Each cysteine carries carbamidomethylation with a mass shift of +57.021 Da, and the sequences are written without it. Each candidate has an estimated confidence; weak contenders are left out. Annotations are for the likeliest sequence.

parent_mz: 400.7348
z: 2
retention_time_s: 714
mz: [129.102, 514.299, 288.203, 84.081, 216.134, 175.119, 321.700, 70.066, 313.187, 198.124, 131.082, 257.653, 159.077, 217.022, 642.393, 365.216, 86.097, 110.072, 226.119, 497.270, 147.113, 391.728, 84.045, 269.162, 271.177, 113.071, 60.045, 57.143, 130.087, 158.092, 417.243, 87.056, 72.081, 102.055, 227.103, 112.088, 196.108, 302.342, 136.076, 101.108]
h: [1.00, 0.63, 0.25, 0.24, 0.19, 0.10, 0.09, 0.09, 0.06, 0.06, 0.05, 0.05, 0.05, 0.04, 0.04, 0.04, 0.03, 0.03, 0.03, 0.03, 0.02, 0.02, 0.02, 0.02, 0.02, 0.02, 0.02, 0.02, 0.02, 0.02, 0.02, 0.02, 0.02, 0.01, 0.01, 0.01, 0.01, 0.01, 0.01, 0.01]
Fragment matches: 175.12 (y1+), 288.20 (y2+), 417.24 (y3+), 514.30 (y4+), 257.65 (y4++), 642.39 (y5+), 321.70 (y5++), 365.22 (y6++), 159.08 (b2+), 158.09 (y1-NH3+), 271.18 (y2-NH3+), 497.27 (y4-NH3+), 313.19 (y5-NH3++), 269.16 (b3-H2O+), 131.08 (a2+), 391.73 (prec-H2O++), 198.12 (internal SK-H2O), 216.13 (internal SK), 227.10 (internal PE), 60.05 (immonium S), 70.07 (immonium P), 84.05 (immonium E-H2O), 84.08 (immonium K-NH3), 86.10 (immonium L/I), 101.11 (immonium K), 102.06 (immonium E), 112.09 (immonium R-NH3)
Peptide matches: {"ASKPEIR": "very strong, 99%"}
Molecular formula: C34H61N11O11; Monoisotopic mass: 799.4552 Da; Species: Giardia duodenalis; Neutral mass: 799.455 Da

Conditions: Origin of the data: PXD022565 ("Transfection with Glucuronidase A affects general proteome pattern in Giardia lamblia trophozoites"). Derived from Giardia duodenalis assemblage B. Peptides were generated by digestion with trypsin. Fragmentation: HCD; instrument: Q Exactive HF.